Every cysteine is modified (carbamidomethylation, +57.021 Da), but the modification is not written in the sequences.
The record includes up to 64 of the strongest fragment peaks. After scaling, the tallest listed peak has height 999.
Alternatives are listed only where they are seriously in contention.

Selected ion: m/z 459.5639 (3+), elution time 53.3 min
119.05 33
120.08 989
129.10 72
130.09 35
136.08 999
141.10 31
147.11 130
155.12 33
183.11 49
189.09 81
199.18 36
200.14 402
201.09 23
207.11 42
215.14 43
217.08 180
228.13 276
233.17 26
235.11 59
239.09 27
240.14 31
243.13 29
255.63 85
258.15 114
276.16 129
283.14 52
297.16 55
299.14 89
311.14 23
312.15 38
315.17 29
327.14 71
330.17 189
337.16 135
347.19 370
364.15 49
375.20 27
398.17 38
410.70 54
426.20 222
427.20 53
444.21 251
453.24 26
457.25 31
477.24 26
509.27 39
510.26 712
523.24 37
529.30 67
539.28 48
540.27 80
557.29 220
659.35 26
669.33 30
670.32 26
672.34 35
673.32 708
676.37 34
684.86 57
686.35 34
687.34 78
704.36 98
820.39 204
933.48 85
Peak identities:
- 120.08: Imm-F
- 129.10: y1-H2O
- 130.09: y1-NH3
- 136.08: Imm-Y
- 147.11: y1
- 189.09: int. SE-CO
- 200.14: a2
- 201.09: int. AQ[+0.9840]
- 207.11: int. YA-CO
- 215.14: int. EL-CO
- 217.08: int. SE
- 228.13: b2
- 235.11: int. YA
- 243.13: int. EL
- 255.63: y4^2
- 258.15: y2-H2O
- 276.16: y2
- 283.14: int. FY-CO
- 297.16: b3-H2O
- 299.14: int. YY-CO
- 311.14: int. FY
- 315.17: b3
- 327.14: int. YY
- 330.17: y3-NH3
- 337.16: y5^2
- 347.19: y3
- 364.15: int. YAQ[+0.9840]
- 398.17: int. YYA
- 410.70: y6^2
- 426.20: b4-H2O
- 444.21: b4
- 477.24: int. SELF
- 510.26: y4
- 529.30: a5
- 539.28: b5-H2O
- 540.27: b5-NH3
- 557.29: b5
- 673.32: y5
- 676.37: a6
- 686.35: b6-H2O
- 687.34: b6-NH3
- 704.36: b6
- 820.39: y6
- 933.48: y7
Putative peptide: NISELFYYAQ[+0.9840]K
Estimated confidence: 0.99
Monoisotopic mass: 1375.6660 Da
Intensity explained: 92%
Bonds covered: 9 of 10
Observed mass: 1375.670 Da

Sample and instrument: Origin (species): Homo sapiens. The proteins underwent trypsin digestion. The spectra were recorded with HCD fragmentation.